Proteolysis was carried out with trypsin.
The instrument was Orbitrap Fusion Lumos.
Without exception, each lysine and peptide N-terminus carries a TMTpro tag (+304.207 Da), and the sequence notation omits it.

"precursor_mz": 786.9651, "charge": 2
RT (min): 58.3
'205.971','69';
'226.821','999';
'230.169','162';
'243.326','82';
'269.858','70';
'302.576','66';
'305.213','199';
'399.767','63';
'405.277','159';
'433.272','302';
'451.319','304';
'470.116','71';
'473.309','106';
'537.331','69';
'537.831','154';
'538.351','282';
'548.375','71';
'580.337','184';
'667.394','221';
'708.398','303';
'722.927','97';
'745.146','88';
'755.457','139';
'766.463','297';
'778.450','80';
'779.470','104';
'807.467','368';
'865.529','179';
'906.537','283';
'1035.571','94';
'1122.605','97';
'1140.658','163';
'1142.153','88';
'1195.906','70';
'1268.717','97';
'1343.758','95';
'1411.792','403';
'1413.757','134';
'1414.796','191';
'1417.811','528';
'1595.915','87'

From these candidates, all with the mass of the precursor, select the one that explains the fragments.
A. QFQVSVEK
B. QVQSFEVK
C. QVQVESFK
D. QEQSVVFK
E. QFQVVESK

Candidate E: QFQVVESK. Matched b and y ion counts: 9 for A, 4 for B, 4 for C, 4 for D and 13 for E.

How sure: 0.99
Fragment ions:
807.467	b4
451.319	y1
708.398	b3
433.272	b1
766.463	y4
906.537	b5
538.351	y2
667.394	y3
305.213	cleaved tag
580.337	b2
865.529	y5
1140.658	y7
405.277	a1
779.470	a4
1122.605	b7
1035.571	b6
778.450	parent-17^2